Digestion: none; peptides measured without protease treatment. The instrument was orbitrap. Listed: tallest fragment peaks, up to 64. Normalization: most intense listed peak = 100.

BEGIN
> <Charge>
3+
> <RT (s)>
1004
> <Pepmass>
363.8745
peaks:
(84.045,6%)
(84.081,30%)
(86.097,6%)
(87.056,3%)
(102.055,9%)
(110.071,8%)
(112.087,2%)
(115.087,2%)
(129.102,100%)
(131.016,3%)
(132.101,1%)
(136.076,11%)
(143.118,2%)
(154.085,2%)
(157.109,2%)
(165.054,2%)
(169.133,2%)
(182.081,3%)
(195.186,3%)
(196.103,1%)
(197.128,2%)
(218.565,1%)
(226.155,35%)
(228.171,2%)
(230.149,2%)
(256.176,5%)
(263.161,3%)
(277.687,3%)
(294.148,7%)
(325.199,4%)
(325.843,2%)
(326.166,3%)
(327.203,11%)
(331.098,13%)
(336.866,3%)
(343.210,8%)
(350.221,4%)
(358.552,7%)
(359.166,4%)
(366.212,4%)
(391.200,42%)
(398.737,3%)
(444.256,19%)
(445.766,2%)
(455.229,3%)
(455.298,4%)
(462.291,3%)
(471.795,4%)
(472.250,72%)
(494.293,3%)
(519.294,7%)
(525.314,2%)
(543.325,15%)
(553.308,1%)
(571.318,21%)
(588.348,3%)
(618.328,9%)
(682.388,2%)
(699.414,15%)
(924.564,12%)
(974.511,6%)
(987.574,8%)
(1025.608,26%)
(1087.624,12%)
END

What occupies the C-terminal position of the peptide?
Residue: methionine (M).

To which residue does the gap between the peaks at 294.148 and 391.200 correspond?
The gap equals 97.052 and corresponds to proline (P), which has a residue mass of 97.053.

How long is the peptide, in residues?
A total of 9 residues.

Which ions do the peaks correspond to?
- 84.045: immonium E-H2O
- 84.081: immonium K-NH3
- 102.055: immonium E
- 112.087: immonium R-NH3
- 196.103: y3 2+
- 230.149: y2-CH4SO
- 256.176: b2
- 294.148: y2
- 325.199: b3-H2O
- 327.203: y3-CH4SO
- 343.210: b3
- 391.200: y3
- 398.737: b7 2+
- 444.256: a4
- 455.229: b4-NH3
- 455.298: y4-CH4SO
- 472.250: b4
- 519.294: y4
- 543.325: a5
- 553.308: b5-H2O
- 571.318: b5
- 682.388: b6-NH3
- 699.414: b6
- 924.564: b8

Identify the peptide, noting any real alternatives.
RVSEVKPKM(ox)
Probability: 99%